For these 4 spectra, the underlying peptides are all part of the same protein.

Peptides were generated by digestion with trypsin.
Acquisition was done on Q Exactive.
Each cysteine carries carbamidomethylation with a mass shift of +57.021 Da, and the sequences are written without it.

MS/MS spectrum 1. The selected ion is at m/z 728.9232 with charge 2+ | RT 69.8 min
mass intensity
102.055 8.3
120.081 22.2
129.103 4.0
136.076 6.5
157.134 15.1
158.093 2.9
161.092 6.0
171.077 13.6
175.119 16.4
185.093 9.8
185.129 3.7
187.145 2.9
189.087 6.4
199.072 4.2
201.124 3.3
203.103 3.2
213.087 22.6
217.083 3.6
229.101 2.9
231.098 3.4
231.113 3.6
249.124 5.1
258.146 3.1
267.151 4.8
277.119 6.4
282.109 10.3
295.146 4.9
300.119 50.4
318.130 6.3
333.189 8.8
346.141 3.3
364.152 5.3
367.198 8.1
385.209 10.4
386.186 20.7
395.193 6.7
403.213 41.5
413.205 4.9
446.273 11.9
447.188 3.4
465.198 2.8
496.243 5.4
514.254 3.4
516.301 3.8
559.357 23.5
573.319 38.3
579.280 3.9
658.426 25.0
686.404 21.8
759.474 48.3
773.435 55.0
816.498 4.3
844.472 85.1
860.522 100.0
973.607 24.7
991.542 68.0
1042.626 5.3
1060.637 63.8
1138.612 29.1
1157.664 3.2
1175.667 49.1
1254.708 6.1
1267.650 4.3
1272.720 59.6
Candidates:
  ALPDSLTTVLLSAR - 99%
Interpreted peaks: 157.134 = a2, 158.093 = y1-NH3, 175.119 = y1, 185.093 = int(PD-CO), 185.129 = b2, 201.124 = int(SL), 203.103 = int(TT), 213.087 = int(PD), 282.109 = int(PDS-H2O), 300.119 = int(PDS), 333.189 = y3, 413.205 = int(LPDS), 446.273 = y4, 514.254 = int(PDSLT), 559.357 = y5, 658.426 = y6, 759.474 = y7, 860.522 = y8, 973.607 = y9, 1042.626 = y10-H2O, 1060.637 = y10, 1157.664 = y11-H2O, 1175.667 = y11, 1254.708 = y12-H2O, 1272.720 = y12
Probable second peptide in the scan: TSEFFASLGIPMR (2+), giving 189.087 = b2, 318.130 = b3, 403.213 = y3, 465.198 = b4, 516.301 = y4, 573.319 = y5, 686.404 = y6, 773.435 = y7, 844.472 = y8, 991.542 = y9, 1138.612 = y10, 1267.650 = y11

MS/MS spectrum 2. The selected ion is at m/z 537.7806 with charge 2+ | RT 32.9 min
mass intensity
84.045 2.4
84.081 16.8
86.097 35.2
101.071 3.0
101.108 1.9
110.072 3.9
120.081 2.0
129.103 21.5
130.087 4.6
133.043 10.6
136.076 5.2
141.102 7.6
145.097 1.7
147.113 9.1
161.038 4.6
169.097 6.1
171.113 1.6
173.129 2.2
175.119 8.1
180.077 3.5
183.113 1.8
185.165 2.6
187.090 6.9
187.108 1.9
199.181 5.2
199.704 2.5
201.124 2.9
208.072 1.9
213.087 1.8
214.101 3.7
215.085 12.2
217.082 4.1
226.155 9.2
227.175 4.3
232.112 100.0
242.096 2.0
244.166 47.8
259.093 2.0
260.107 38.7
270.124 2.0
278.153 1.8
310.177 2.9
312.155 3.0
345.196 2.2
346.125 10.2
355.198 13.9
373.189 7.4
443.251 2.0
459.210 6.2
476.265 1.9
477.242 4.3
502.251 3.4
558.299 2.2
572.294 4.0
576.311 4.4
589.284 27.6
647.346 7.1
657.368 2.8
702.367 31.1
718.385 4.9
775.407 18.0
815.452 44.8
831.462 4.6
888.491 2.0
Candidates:
  CVIISEEPK - 99%
Interpreted peaks: 84.045 = imm(E-H2O), 84.081 = imm(K-NH3), 86.097 = imm(L/I), 101.108 = imm(K), 129.103 = y1-H2O, 130.087 = y1-NH3, 133.043 = a1, 147.113 = y1, 173.129 = int(IS-CO), 183.113 = int(IS-H2O), 199.181 = int(II-CO), 201.124 = int(IS), 217.082 = int(SE), 226.155 = y2-H2O, 227.175 = int(II), 232.112 = a2, 242.096 = b2-H2O, 244.166 = y2, 259.093 = int(EE), 260.107 = b2, 345.196 = a3, 346.125 = int(SEE), 355.198 = y3-H2O, 373.189 = b3, 443.251 = int(IISE), 459.210 = int(ISEE), 502.251 = y4, 589.284 = y5, 702.367 = y6, 815.452 = y7

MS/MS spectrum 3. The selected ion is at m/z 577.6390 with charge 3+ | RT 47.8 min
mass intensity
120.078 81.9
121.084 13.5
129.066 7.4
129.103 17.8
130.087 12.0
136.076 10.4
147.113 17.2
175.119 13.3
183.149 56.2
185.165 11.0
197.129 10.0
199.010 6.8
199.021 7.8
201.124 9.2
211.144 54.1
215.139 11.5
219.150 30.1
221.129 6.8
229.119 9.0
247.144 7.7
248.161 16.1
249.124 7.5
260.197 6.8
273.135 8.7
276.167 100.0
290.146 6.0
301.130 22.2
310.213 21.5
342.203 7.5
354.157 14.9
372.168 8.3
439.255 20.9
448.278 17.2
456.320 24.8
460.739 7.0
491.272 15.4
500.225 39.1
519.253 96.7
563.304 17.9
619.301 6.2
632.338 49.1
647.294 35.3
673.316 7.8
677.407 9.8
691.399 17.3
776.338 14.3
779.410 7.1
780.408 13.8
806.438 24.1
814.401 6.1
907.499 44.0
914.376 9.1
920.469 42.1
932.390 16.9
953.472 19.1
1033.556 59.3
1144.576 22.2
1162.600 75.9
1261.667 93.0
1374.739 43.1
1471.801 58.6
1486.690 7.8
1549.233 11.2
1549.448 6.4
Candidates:
  AGMPLVELNDKDSLTK - 99%
Interpreted peaks: 129.066 = b2, 129.103 = y1-H2O, 130.087 = y1-NH3, 147.113 = y1, 248.161 = y2, 310.213 = int(PLV), 342.203 = int(LVE), 439.255 = int(PLVE), 448.278 = y4, 460.739 = y8(2+), 491.272 = y13(3+), 563.304 = y5, 691.399 = y6, 920.469 = y8, 1033.556 = y9, 1144.576 = y10-H2O, 1162.600 = y10, 1261.667 = y11, 1374.739 = y12, 1471.801 = y13
Probable second peptide in the scan: HYAQFESSFLGADTR (3+), giving 175.119 = y1, 276.167 = y2, 301.130 = b2, 372.168 = b3, 500.225 = b4, 519.253 = y5, 632.338 = y6, 647.294 = b5, 776.338 = b6, 779.410 = y7, 953.472 = y9

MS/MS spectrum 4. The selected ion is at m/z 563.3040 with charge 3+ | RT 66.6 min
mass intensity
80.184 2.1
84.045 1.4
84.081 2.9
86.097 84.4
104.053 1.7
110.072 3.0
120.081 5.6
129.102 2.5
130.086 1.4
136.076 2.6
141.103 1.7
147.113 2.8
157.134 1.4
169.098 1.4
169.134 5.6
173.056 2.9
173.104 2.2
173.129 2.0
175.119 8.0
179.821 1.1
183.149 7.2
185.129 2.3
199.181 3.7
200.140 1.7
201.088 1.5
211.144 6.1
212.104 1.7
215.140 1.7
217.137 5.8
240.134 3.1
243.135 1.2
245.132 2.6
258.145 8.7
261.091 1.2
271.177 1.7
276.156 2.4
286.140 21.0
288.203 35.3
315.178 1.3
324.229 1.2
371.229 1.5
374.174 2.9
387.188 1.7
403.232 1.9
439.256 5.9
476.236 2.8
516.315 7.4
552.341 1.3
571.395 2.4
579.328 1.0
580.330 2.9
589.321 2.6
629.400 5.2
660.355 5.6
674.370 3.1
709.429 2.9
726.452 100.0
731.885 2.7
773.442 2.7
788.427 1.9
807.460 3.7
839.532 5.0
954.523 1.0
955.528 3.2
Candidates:
  LMELVNNTLALAEEK - 99%
Interpreted peaks: 84.045 = imm(E-H2O), 84.081 = imm(K-NH3), 86.097 = imm(L/I), 104.053 = imm(M), 129.102 = y1-H2O, 130.086 = y1-NH3, 147.113 = y1, 217.137 = a2, 245.132 = b2, 258.145 = y2-H2O, 276.156 = y2, 374.174 = b3, 387.188 = y3-H2O, 476.236 = y4, 589.321 = y5, 660.355 = y6, 773.442 = y7
Probable second peptide in the scan: GDIIPIIDLR (2+), giving 173.056 = b2, 175.119 = y1, 286.140 = b3, 288.203 = y2, 403.232 = y3, 516.315 = y4, 629.400 = y5, 726.452 = y6, 839.532 = y7

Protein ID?
V-type ATP synthase subunit I (atpI, A0A0B7GQ65, Treponema phagedenis).

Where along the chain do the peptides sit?
LMELVNNTLALAEEK (81-95), ALPDSLTTVLLSAR (145-158), CVIISEEPK (164-172), AGMPLVELNDKDSLTK (240-255).

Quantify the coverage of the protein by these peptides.
They cover 54 of 621 residues (9%).